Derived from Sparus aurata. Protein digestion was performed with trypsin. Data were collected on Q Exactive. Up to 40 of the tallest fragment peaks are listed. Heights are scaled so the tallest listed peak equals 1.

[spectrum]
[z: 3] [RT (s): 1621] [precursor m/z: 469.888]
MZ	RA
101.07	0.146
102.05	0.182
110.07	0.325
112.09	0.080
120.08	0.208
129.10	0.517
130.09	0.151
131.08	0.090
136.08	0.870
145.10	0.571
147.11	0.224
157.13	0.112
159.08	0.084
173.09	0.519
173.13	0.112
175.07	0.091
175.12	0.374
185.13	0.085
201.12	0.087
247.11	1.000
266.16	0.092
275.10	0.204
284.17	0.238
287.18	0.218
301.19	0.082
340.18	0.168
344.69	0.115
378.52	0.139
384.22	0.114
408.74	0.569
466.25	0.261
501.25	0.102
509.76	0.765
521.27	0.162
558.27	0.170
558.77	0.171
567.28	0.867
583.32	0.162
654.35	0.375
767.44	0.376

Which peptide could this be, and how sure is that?
[-17.0265]-QYDSDKDRLER - very strong, 99%

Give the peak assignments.
imm Q 101.07; imm E 102.05; imm R-NH3 112.09; imm Y 136.08; y1 175.12; a2 247.11; b2 275.10; y4²⁺ 287.18; y8³⁺ 340.18; y5²⁺ 344.69; y9³⁺ 378.52; y6²⁺ 408.74; y7²⁺ 466.25; y8-NH3²⁺ 501.25; y8²⁺ 509.76; y9-H2O²⁺ 558.27; y9-NH3²⁺ 558.77; y9²⁺ 567.28